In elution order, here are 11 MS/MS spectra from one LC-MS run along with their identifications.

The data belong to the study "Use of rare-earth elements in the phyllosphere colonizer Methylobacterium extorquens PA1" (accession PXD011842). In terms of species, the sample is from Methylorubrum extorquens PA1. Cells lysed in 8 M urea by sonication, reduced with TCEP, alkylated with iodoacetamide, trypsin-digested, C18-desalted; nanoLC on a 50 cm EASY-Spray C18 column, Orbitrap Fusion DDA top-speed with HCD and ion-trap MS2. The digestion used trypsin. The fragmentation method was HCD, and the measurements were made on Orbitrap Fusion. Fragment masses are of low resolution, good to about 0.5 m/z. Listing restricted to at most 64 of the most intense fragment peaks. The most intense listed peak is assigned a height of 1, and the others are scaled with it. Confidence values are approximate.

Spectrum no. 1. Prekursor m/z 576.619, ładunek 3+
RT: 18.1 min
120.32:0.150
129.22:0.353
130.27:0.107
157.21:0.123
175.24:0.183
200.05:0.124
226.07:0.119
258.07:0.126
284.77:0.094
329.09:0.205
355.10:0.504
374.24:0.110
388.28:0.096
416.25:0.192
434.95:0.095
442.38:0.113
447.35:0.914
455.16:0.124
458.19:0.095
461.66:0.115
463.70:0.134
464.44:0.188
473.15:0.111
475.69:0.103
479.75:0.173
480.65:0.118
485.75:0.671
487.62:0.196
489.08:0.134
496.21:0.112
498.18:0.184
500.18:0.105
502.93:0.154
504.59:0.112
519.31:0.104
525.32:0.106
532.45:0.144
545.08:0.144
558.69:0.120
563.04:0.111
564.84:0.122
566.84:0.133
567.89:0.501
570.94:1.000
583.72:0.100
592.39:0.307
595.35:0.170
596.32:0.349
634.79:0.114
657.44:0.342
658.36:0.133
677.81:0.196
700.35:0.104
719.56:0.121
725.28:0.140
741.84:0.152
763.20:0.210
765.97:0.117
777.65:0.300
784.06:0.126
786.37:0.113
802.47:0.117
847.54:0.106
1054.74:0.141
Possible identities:
  GSEDRGAERLPGEAGAR (almost certain)
Annotated peaks: precursor-18^3 (570.94); y13^3 (447.35); y14^3 (485.75); y7 (657.44); y12^2 (592.39); b16^2 (777.65); b13^2 (677.81); y1 (175.24); b9^2 (479.75); b15^2 (741.84); b5 (545.08); y9^2 (463.70); y7 iso1 (658.36); b8 (802.47); y4 (374.24)

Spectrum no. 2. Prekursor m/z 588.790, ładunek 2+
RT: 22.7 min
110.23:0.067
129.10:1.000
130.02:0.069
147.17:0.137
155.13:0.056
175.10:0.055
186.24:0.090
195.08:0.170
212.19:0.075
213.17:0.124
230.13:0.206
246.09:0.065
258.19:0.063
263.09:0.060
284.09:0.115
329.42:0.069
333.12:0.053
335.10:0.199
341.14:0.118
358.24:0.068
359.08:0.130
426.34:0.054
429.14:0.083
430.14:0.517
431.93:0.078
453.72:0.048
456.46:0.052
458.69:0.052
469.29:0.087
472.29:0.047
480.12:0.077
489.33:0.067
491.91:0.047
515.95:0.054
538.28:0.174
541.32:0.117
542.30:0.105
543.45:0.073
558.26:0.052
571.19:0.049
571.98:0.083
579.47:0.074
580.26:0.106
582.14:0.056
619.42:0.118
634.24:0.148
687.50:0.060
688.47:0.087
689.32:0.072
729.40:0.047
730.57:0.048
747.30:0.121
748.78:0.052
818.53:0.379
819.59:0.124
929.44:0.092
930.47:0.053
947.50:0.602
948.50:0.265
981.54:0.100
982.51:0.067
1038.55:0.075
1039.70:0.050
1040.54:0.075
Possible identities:
  TKEMEQPWK (almost certain)
Annotated peaks: y1-18 (129.10); y7 (947.50); y3 (430.14); y6 (818.53); y7 iso1 (948.50); b2 (230.13); y8^2 (538.28); y1 (147.17); b3 (359.08); y6 iso1 (819.59); b2-17 (213.17); b6 (747.30); b5 (619.42); b3-18 (341.14); y4-17 (541.32); y7-18 (929.44); b2-18 (212.19); y5 (687.50); y2 (333.12); y4 (558.26); b6-18 (729.40); b4-18 (472.29)

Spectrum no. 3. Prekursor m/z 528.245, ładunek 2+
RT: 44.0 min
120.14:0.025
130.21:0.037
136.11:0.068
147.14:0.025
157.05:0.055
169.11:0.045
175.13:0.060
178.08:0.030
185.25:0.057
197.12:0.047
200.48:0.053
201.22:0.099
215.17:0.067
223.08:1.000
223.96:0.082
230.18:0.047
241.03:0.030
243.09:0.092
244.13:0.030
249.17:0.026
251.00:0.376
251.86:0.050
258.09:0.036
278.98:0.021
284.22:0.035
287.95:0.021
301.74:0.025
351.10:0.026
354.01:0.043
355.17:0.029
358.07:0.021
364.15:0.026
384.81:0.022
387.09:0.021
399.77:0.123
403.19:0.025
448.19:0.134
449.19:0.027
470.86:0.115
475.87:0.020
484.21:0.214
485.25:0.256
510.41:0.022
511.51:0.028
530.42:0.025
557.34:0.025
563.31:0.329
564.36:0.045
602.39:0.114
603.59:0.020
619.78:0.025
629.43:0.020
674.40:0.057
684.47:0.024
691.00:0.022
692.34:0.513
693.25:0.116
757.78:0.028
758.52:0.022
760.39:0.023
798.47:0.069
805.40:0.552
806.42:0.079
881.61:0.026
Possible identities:
  SYIEDC(cam)LR (almost certain)
Annotated peaks: a2 (223.08); y6 (805.40); y5 (692.34); b2 (251.00); y4 (563.31); y3 (448.19); y5 iso1 (693.25); y6 iso1 (806.42); Imm-Y (136.11); y1 (175.13); y5-18 (674.40); y4 iso1 (564.36); y3 iso1 (449.19); b3 (364.15); y6^2 (403.19)

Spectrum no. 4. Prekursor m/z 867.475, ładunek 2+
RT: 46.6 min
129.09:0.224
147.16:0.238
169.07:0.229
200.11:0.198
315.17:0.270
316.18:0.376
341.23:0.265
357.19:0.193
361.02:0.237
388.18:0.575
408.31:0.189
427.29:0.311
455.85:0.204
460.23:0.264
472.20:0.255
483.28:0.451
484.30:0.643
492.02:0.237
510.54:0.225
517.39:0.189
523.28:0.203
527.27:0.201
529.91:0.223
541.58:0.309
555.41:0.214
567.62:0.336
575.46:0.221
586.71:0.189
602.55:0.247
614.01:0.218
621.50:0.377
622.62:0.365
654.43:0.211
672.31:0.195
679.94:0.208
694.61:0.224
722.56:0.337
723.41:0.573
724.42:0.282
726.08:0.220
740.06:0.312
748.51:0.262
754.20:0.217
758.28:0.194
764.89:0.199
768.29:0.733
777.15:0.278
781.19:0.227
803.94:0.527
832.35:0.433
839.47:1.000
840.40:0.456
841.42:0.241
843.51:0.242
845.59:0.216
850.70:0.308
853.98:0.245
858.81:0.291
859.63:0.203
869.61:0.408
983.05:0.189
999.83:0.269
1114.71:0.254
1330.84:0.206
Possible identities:
  AKGFTDDKIAAVEAGLK (almost certain)
Annotated peaks: y15^2 (768.29); y4 (388.18); y16^2 (832.35); precursor-18^2 (858.81); y10 (999.83); y11 (1114.71); y1 (147.16); y1-18 (129.09); y13 (1330.84); b2 (200.11); y8 (758.28); y5 (517.39)

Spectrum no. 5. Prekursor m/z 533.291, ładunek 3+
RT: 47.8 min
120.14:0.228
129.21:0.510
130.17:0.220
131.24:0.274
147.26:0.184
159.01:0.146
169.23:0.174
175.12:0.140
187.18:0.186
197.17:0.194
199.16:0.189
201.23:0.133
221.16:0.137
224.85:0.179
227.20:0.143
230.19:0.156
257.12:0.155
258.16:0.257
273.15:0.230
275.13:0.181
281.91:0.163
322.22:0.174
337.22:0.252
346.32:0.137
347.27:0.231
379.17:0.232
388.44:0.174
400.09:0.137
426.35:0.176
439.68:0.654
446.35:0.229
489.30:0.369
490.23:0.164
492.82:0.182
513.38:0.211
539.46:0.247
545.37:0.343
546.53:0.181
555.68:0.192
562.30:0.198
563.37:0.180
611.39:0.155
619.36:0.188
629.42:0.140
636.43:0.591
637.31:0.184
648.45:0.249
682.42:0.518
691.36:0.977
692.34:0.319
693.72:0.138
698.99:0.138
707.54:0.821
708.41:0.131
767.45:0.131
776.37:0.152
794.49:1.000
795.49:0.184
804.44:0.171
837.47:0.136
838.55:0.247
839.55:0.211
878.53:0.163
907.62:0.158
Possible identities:
  KYSPSQISAFTLQK (almost certain)
Annotated peaks: y7 (794.49); b6 (691.36); y6 (707.54); y5 (636.43); y1-18 (129.21); y4 (489.30); b5-18 (545.37); b6 iso1 (692.34); y2-17 (258.16); b3 (379.17); b8^2 (446.35); Imm-F (120.14); y10^2 (562.30); y5-17 (619.36); y5 iso1 (637.31); y7 iso1 (795.49); y2 or b2-17 (275.13); y3 (388.44); b7 (804.44); y4 iso1 (490.23); y8 (907.62); b6^2 (346.32); y6 iso1 (708.41)

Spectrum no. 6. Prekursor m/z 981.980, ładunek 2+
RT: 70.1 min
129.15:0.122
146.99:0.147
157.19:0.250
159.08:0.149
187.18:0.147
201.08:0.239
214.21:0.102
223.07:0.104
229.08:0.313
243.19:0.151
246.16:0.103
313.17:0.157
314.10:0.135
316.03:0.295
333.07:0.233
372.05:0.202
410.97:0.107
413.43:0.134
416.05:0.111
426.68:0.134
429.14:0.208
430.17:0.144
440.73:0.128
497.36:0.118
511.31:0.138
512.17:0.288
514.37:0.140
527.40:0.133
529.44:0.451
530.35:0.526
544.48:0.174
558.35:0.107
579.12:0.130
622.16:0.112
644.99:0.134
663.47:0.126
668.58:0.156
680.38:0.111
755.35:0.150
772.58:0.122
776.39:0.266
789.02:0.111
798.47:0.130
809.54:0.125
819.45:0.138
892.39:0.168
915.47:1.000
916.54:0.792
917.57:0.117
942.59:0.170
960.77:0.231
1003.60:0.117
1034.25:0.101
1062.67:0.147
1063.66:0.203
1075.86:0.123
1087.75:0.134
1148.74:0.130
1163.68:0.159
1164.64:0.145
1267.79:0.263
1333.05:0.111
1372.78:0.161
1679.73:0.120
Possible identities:
  LDEALEETFPSSDPVSVK (almost certain)
Annotated peaks: y9 (915.47); y5 (529.44); b2 (229.08); a2 (201.08); y3 (333.07); b4 (429.14); y11 (1163.68); y10 (1062.67); y1 (146.99); y11 iso1 (1164.64); a5 (514.37); y5-18 (511.31); y1-18 (129.15); b4-18 (410.97); y2 (246.16)

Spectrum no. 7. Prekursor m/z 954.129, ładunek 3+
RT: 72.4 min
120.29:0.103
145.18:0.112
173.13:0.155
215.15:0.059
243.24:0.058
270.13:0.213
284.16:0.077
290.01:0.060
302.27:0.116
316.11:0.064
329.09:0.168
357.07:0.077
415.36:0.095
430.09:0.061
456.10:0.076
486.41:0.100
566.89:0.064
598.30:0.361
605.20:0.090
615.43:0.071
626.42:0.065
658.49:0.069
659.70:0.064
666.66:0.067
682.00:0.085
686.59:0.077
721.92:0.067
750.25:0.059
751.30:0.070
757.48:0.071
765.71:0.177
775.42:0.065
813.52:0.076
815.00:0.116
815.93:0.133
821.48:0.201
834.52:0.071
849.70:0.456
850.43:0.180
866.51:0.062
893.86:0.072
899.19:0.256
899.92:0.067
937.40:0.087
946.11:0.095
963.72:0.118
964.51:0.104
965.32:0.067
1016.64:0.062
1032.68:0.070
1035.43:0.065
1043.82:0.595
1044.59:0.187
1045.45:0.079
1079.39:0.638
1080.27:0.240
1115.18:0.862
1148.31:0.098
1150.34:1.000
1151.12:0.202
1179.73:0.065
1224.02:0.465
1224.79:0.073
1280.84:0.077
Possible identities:
  TAELFAAAC(cam)EVGPVLAGRPESEQAAC(cam)R (highly likely)
Annotated peaks: y22^2 (1150.34); y20^2 (1079.39); y19^2 (1043.82); y23^2 (1224.02); y16^2 (849.70); y7 (821.48); b15^2 (765.71); b2 (173.13); y18^2 (963.72); b3 (302.27); a2 (145.18); Imm-F (120.29); b4 (415.36); y5 (605.20); b7-18 (686.59); b3-18 (284.16); b6-18 (615.43); b8-18 (757.48); y12^2 (666.66); b8 (775.42); y16^3 (566.89)

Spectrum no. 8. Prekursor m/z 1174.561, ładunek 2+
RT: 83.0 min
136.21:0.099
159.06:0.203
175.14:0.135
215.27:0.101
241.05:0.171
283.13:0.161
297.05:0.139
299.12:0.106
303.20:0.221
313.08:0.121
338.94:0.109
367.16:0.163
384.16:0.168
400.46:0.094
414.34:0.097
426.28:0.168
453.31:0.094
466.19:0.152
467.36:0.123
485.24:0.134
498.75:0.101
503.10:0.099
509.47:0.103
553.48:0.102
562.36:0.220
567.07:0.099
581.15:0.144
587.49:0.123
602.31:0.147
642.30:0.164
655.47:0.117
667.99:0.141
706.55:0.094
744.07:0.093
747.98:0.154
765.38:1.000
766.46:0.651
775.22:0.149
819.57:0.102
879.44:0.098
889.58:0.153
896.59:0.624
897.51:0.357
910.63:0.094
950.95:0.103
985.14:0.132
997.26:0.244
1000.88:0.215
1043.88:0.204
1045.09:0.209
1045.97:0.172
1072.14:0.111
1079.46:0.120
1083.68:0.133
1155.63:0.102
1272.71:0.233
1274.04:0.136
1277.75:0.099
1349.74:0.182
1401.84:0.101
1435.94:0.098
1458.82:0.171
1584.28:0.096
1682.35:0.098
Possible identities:
  LTGSWAGAFGQTQFMPTTYQR (almost certain)
Annotated peaks: y6 (765.38); y7 (896.59); y7 iso1 (897.51); y10 (1272.71); y2 (303.20); Imm-W (159.06); y3 (466.19); y1 (175.14); b7-18 (655.47); b2 (215.27); Imm-Y (136.21); y7-17 (879.44)

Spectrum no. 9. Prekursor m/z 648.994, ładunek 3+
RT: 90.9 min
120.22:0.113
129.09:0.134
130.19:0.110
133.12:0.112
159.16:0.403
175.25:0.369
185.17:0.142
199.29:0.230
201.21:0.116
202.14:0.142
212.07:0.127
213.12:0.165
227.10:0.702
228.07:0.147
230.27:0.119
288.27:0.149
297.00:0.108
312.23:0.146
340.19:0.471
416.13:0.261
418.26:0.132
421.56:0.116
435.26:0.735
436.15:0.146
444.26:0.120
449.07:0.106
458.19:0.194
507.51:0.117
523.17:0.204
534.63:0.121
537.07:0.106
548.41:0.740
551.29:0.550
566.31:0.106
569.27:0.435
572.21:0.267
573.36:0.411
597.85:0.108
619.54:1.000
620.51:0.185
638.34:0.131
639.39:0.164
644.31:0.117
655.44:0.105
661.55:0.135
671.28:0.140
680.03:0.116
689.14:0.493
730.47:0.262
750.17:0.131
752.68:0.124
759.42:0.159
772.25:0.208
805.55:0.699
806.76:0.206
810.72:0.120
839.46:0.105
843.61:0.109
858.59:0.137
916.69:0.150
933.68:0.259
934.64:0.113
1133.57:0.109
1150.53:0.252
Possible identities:
  QTPEIPEGC(cam)QWAIFLR (almost certain)
Annotated peaks: y5 (619.54); y4 (548.41); y3 (435.26); y6 (805.55); b5-18 (551.29); y11^2 (689.14); b5 (569.27); Imm-W (159.16); y1 (175.25); y7 (933.68); y9 (1150.53); y5 iso1 (620.51); b2-17 (213.12); y2 (288.27); y3 iso1 (436.15); a2 (202.14); y14^2 (858.59); b2-18 (212.07); b2 (230.27); Imm-F (120.22); y7 iso1 (934.64)

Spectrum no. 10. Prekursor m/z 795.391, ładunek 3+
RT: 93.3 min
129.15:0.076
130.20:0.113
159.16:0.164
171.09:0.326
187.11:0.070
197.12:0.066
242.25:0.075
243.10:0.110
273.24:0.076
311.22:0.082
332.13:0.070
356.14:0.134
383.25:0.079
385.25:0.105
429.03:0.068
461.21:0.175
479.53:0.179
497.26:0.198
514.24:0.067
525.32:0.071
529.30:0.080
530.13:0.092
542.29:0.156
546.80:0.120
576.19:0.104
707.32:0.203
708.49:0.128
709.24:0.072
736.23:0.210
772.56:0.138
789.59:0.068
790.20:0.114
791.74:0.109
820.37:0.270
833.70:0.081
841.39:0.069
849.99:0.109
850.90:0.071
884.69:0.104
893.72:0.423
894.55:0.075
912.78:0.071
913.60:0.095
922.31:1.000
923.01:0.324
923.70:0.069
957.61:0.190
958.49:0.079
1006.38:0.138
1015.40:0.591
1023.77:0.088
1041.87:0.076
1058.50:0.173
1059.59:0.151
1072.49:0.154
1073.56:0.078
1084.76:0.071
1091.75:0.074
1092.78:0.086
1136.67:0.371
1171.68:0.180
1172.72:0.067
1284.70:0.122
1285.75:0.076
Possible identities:
  IGANWGSLDGELLTHLMDENAK (almost certain)
Annotated peaks: y17^2 (922.31); y18^2 (1015.40); y16^2 (893.72); b2 (171.09); y7 (820.37); y13^2 (736.23); y6 (707.32); y10 (1171.68); y8^2 (479.53); y4 (461.21); y9 (1058.50); Imm-W (159.16); b5 (542.29); y19^2 or a11 (1072.49); b4 (356.14); y11 (1284.70); y15^2 (849.99); y5 (576.19); y11 iso1 (1285.75); y1-18 (129.15); b3 (242.25); b5-17 (525.32); y3 (332.13); y11^3 (429.03); precursor-18^3 (789.59); a5 (514.24); y10 iso1 (1172.72)

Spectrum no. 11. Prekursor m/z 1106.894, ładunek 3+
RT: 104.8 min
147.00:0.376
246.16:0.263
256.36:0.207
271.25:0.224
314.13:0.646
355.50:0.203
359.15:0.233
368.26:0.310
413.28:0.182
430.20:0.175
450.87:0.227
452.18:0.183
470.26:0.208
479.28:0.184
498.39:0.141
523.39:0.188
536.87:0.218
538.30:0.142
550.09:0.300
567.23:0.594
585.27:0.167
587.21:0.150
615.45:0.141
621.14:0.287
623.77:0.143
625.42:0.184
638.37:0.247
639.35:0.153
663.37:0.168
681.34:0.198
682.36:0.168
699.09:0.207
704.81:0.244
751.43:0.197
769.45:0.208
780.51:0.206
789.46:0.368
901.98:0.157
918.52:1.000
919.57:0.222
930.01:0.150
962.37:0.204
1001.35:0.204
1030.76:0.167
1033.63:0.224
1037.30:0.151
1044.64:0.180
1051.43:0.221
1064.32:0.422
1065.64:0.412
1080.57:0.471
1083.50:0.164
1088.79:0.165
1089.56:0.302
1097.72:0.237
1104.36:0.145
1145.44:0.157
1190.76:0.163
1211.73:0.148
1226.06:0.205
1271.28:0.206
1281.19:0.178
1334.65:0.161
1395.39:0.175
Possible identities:
  NAQATVIAPTGTIGLVMDC(cam)DTTGIEPDFALVK (highly likely)
Annotated peaks: y8 (918.52); b3 (314.13); b6-18 (567.23); b21^2 (1065.64); y1 (147.00); y7 (789.46); y2 (246.16); y20^2 (1097.72); y3 (359.15); y8 iso1 (919.57); b8 (769.45); b7-17 (681.34); b8-18 (751.43); y4-17 (413.28); y4 (430.20); b6 (585.27)